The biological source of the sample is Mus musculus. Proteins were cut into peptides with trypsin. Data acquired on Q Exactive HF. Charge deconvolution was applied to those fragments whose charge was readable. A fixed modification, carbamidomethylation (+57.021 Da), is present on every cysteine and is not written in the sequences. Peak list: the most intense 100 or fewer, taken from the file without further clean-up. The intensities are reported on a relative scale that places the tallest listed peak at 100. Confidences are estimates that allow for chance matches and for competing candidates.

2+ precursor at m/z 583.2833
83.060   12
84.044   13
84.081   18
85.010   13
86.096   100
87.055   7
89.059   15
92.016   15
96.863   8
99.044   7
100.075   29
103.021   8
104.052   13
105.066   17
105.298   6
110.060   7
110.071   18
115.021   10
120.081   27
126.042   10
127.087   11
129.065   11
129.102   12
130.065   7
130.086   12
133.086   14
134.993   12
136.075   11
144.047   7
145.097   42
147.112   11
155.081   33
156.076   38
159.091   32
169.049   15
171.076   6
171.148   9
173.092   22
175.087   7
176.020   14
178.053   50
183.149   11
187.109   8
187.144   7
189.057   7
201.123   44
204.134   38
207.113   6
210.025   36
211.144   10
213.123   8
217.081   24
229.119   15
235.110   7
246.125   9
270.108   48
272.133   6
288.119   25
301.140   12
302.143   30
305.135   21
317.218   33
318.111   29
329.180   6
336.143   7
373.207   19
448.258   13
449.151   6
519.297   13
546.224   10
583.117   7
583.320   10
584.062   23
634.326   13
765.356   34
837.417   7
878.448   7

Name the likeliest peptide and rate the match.
ATDIMDAMLGK
ID confidence: 99%
Not ruled out: nothing close

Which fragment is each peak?
imm. K-17 at 84.081 | imm. L/I at 86.096 | imm. M at 104.052 | y1-18 at 129.102 | y1-17 at 130.086 | a2 at 145.097 | y1 at 147.112 | b2-18 at 155.081 | b2 at 173.092 | y2-17 at 187.109 | y2 at 204.134 | b3-18 at 270.108 | b3 at 288.119 | y3 at 317.218 | int(MDA) at 318.111 | y4 at 448.258 | int(MDAM) at 449.151 | y5 at 519.297 | y6 at 634.326 | y7 at 765.356 | y8 at 878.448

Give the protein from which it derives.
A-kinase anchor protein 3 (Akap3, O88987), residues 372 to 382.

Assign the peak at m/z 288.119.
Peak at m/z 288.119, assigned b3: the first 3 residues (ATD), charge 1+.

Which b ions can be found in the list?
b2 and b3.

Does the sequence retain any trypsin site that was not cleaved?
No missed cleavages.